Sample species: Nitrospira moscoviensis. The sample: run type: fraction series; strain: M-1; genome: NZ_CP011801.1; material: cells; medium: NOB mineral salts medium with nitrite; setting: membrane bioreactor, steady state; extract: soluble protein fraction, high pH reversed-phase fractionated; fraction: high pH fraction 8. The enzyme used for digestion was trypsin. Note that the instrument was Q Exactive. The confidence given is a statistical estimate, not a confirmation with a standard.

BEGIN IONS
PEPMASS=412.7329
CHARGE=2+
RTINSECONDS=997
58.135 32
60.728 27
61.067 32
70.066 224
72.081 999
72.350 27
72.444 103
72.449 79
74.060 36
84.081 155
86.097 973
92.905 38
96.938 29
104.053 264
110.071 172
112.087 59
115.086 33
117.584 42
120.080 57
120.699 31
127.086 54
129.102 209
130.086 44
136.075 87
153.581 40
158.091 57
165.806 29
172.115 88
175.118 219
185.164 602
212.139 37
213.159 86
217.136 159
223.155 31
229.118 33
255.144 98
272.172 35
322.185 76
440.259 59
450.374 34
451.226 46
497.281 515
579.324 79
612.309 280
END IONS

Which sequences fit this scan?
VLDGPAPR (98%)

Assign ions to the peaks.
70.066 = immonium P; 72.081 = immonium V; 86.097 = immonium L/I; 112.087 = immonium R-NH3; 158.091 = y1-NH3; 175.118 = y1; 185.164 = a2; 213.159 = b2; 229.118 = int. LD; 255.144 = y2-NH3; 272.172 = y2; 440.259 = y4; 497.281 = y5; 612.309 = y6

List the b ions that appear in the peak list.
b2.